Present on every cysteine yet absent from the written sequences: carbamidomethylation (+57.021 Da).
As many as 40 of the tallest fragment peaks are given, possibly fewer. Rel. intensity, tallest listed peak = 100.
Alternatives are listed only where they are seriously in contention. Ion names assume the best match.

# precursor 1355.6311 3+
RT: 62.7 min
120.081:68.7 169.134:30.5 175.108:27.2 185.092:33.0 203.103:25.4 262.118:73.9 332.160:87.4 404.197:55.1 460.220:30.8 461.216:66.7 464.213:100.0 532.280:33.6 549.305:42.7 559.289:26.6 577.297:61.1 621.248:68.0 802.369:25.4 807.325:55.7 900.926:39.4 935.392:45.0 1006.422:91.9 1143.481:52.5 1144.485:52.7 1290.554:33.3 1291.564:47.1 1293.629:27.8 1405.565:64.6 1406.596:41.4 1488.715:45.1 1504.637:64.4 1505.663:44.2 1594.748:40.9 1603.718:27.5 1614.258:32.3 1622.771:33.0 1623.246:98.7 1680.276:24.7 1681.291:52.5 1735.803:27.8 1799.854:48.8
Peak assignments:
404.197 y3 +PCK
461.216 y4 +G
621.248 y5 +C
807.325 y6 +W
935.392 y7 +Q
1006.422 y8 +A
1143.481 y9 +H
1290.554 y10 +F
1405.565 y11 +D
1504.637 y12 +V
1603.718 y13 +V
802.369 y13++
1799.854 y15 +PV
1622.771 y28++
1680.276 y29++ +D
203.103 b2 +TT
464.213 b4 +FN
577.297 b5 +I
1614.258 y28-NH3++
1735.803 y30-NH3++
185.092 b2-H2O
332.160 b3-H2O
559.289 b5-H2O
175.108 a2
549.305 a5
262.118 int(FN)
120.081 imm F
1144.485 y9 isotope
1291.564 y10 isotope
Ranking:
  TTFNIQDGPDFQDRVVNSETPVVVDFHAQWCGPCK with an M+1 precursor (confidence 85%)
  something unlisted (confidence 15%)
Calculated mass: 4062.8629 Da
Intensity explained: 75%
Bond coverage: 17 of 34
Organism: Homo sapiens
Neutral mass: 4063.871 Da (M+1 peak)

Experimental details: The sample is from Homo sapiens. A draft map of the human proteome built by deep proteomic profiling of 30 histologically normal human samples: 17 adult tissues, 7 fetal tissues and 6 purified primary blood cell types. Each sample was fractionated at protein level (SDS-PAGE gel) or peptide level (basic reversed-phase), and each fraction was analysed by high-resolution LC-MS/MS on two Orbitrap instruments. Recorded for this sample: clinical group: histologically normal; time: fetal; material: ovary; extract: basic reversed-phase peptide fractionation; method: basic reversed-phase fractionation, LTQ Orbitrap Elite; fraction: 19. Fragmentation: HCD.